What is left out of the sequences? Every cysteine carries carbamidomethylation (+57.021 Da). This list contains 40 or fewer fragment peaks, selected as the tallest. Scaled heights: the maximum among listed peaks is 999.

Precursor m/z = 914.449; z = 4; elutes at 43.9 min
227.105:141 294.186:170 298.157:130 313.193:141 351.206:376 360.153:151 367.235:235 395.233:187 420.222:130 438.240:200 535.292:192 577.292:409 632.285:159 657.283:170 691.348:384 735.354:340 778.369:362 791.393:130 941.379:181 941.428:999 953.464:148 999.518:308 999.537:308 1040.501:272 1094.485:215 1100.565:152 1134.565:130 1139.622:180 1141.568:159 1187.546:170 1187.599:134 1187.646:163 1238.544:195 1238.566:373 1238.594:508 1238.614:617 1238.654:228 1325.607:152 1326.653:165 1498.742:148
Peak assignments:
ion	m/z
y2 +FK	294.186
y3 +G	351.206
y5 +PE	577.292
y6 +N	691.348
y7 +S	778.369
y8 +Y	941.428
y9 +V	1040.501
y10 +T	1141.568
y11 +P	1238.614
b6	535.292
internal-PGPVS	438.240
Suggested sequence: [+42.0106]-AAPGPVSPEAPFDPSKPPVIEGFSPTVYSNPEGFK
Certainty: 90%
Next best: none
Molecular formula: C170H248N38O52 | Intensity explained: 42% | Cleavages seen: 10 of 34 | Source protein: HIG1 domain family member 2A (Higd2a, Q9CQJ1) | Position in protein: 2-36 | Measured neutral mass: 3653.767 Da

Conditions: The sample was sourced from Mus musculus. Cardiac mitochondrial fractions; SDS-PAGE lanes cut into 7 sections, in-gel trypsin digestion; nano-LC (ChromeXP C18 chip, trap and elute, 40 min gradient) coupled to TripleTOF 5600+ via nano-ESI, duplicate injections. Experimental condition: run type: fraction series; material: cardiac mitochondria; extract: SDS-PAGE in-gel tryptic digest. The proteins were cleaved with trypsin. Instrument: TripleTOF 5600.